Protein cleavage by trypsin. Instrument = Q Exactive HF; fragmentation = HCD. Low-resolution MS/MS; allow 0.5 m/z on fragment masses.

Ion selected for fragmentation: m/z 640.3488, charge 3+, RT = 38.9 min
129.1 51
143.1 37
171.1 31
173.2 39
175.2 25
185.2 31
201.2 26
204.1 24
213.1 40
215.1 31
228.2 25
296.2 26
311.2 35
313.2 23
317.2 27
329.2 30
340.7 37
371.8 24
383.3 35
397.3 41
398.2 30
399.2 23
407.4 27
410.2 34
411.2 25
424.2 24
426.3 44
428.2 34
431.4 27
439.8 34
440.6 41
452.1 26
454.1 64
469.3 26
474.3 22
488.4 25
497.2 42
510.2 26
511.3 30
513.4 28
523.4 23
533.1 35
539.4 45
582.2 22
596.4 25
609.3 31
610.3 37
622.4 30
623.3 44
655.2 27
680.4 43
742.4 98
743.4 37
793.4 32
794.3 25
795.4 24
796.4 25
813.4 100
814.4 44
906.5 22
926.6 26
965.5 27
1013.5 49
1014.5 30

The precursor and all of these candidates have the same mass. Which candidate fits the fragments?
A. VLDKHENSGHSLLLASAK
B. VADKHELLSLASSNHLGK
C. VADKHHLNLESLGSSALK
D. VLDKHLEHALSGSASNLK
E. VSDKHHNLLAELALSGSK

B, sequence VADKHELLSLASSNHLGK. Matched b and y ions by option: 3 for A, 17 for B, 3 for C, 5 for D and 2 for E.

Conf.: 0.99
Peak identities: 204.1 y2 +GK, 317.2 y3 +L, 454.1 y4 +H, 655.2 y6 +SN, 742.4 y7 +S, 371.8 y7++, 813.4 y8 +A, 407.4 y8++, 926.6 y9 +L, 1013.5 y10 +S, 171.1 b2 +VA, 680.4 b6, 340.7 b6++, 793.4 b7 +L, 397.3 b7++, 906.5 b8 +L, 497.2 b9++ +S, 129.1 y1-H2O, 796.4 y8-NH3, 488.4 b9-H2O++, 143.1 a2, 743.4 y7 M+1, 814.4 y8 M+1, 1014.5 y10 M+1